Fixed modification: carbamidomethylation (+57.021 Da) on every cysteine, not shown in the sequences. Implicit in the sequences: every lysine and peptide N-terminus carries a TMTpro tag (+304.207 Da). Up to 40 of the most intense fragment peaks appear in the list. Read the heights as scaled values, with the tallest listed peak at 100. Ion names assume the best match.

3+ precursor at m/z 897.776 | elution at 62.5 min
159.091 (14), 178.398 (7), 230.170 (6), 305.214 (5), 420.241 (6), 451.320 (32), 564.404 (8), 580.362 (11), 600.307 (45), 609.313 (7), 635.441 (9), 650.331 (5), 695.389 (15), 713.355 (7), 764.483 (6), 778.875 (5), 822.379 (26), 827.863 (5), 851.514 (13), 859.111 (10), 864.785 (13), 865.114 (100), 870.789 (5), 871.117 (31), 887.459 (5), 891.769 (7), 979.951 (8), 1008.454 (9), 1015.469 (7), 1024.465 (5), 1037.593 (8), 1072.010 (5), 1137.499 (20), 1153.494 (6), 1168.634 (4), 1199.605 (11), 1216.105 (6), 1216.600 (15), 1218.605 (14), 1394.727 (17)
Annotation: y1 at 451.32; y2 at 564.40; y3 at 635.44; y4 at 764.48; y5 at 851.51; y6 at 1037.59; y7 at 1168.63; y9 at 1394.73; b1 at 420.24; b12 2+ at 827.86; b9-H3PO4 at 1199.61; b9-H3PO4 2+ at 600.31; b11-H3PO4 2+ at 713.36; b12-H3PO4 2+ at 778.88; b15-H3PO4 2+ at 979.95; b16-H3PO4 2+ at 1015.47; b17-H3PO4 2+ at 1072.01; precursor-H3PO4 3+ at 865.11; precursor-H2O 3+ at 891.77; imm W at 159.09; intact tag at 305.21
Likeliest peptide: DNTRPGANS(ph)PEMWSEAIK
Confidence in the match: 95%
Other possibilities: none close
Modifications: phosphorylation on S9
Calculated monoisotopic mass: 2690.3021 Da
Bond coverage: 9 of 17
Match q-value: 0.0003
Precursor neutral mass: 2690.306 Da
Order not shown by the fragments: N2-S9, P10-E11

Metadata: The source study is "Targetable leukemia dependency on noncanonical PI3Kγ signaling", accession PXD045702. Sample source (organism): Homo sapiens. Urea lysis, reduction/alkylation, LysC/trypsin digestion, TMTpro-18plex labelling, Fe-NTA phosphopeptide enrichment (mini-phos), StageTip desalting; nanoLC on Accucore C18 column, Orbitrap Fusion Lumos with FAIMSpro, high-resolution MS2. Conditions of this sample: extract: phosphopeptide enrichment (Fe-NTA). Digestion: trypsin. For these measurements the instrument was Orbitrap Fusion Lumos and fragmentation was done by HCD.